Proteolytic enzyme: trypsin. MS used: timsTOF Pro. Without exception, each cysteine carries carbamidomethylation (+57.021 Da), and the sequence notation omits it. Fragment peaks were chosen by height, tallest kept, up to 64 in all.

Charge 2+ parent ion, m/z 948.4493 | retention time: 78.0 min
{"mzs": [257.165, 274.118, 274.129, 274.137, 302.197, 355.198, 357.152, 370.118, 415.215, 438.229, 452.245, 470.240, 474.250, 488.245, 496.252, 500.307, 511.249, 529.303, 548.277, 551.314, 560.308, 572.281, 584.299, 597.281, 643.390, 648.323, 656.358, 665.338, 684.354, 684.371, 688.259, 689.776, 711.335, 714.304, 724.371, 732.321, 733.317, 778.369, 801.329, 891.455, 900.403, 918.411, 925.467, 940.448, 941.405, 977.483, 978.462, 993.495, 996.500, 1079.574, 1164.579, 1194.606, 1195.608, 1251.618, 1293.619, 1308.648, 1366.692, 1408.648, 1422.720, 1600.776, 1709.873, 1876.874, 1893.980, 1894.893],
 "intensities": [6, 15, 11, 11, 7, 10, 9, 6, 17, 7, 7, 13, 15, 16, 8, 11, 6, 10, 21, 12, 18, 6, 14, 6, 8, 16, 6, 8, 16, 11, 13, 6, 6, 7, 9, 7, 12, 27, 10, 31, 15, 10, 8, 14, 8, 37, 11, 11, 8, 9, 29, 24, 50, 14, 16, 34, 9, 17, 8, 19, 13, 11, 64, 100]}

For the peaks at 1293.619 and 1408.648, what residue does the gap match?
Gap 115.029: aspartate (D), residue mass 115.027.

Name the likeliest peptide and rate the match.
LCTLDESVSLETMIER (99%)

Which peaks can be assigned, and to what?
274.118 -> b(2), 274.137 -> SVS internal, 357.152 -> b(3)-H2O, 470.240 -> b(4)-H2O, 488.245 -> b(4), 548.277 -> y(4), 714.304 -> b(6)-H2O, 732.321 -> b(6), 778.369 -> y(6), 801.329 -> b(7)-H2O, 891.455 -> y(7), 900.403 -> b(8)-H2O, 918.411 -> b(8), 1164.579 -> y(10), 1293.619 -> y(11), 1408.648 -> y(12)

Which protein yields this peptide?
NIF3-like protein 1 (NIF3L1, Q05B89), residues 253 to 268.

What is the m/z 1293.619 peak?
m/z 1293.619 is labelled y(11), which refers to the last 11 residues (ESVSLETMIER), charge 1+.

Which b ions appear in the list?
b2, b4, b6 and b8.